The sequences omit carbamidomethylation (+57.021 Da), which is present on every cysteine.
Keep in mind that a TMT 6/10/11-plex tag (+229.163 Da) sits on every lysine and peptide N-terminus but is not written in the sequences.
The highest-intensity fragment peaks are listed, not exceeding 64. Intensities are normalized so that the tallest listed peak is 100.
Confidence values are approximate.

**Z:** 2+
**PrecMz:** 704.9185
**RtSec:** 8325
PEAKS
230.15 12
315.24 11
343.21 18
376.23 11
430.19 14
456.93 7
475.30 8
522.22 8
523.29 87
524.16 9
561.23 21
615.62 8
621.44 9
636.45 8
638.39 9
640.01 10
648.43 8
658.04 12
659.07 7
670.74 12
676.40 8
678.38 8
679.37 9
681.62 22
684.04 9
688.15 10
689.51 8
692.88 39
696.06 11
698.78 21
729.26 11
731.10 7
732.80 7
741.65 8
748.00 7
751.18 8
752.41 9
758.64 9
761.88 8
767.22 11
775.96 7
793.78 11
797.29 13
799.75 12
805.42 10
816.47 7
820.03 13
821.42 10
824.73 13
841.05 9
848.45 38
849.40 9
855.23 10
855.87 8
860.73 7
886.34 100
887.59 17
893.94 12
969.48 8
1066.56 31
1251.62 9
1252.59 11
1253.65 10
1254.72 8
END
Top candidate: ISMPLDFK (confidence 0.99)
PTMs: only the fixed ones
Monoisotopic mass: 1407.8202 Da
Cleavages seen: 6 of 7
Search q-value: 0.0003
Precursor neutral mass: 1407.822 Da
Assignments:
* 376.23 = y1
* 523.29 = y2
* 638.39 = y3
* 848.45 = y5
* 1066.56 = y7
* 343.21 = b1
* 430.19 = b2
* 561.23 = b3
* 886.34 = b6
* 315.24 = a1
* 696.06 = prec-H2O++
* 524.16 = y2 iso1
* 849.40 = y5 iso1

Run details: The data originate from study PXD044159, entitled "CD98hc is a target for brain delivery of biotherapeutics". Sample species: Homo sapiens. Digestion protease: trypsin. Fragmentation was carried out by CID, with Orbitrap Fusion as the instrument. Fragment masses are of low resolution, good to about 0.5 m/z.